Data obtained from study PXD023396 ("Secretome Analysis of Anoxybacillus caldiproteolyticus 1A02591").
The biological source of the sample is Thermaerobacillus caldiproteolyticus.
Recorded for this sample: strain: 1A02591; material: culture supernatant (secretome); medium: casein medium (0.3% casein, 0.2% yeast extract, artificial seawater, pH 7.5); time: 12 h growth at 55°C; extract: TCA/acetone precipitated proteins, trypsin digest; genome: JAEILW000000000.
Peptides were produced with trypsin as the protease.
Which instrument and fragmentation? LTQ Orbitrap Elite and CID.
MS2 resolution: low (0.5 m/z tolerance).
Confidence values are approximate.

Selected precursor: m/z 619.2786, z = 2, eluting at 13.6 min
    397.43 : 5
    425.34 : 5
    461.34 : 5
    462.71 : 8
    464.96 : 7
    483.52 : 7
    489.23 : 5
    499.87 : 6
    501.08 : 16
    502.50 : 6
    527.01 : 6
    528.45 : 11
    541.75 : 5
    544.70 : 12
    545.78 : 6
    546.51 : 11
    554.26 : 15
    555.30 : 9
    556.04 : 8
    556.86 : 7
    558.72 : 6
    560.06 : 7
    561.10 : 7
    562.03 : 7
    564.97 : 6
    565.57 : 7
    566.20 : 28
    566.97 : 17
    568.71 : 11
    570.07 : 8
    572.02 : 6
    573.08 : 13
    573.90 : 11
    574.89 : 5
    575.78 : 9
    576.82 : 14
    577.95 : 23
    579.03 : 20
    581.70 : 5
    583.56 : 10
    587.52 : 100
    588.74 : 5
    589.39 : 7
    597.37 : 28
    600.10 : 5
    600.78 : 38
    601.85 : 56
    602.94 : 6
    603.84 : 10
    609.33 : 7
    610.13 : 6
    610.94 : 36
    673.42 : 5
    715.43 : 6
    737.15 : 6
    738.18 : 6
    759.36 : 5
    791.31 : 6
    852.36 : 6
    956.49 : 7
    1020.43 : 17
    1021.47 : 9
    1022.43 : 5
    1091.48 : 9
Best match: TRQDM(+15.99)ENEAK [almost certain]
Theoretical neutral mass: 1236.5405 Da | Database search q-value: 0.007 | Protein: Flotillin (HNR31_003644, A0A7V9ZA20) | Position in protein: 126-135 | Protein's organism: Thermaerobacillus caldiproteolyticus
Peak identities: y4+ 461.34 | b4+ 501.08 | b9++ 546.51 | y9++ 568.71 | b6-H2O+ 759.36 | y7+ 852.36 | b8+ 1020.43 | b8+ isotope 1021.47 | b9+ 1091.48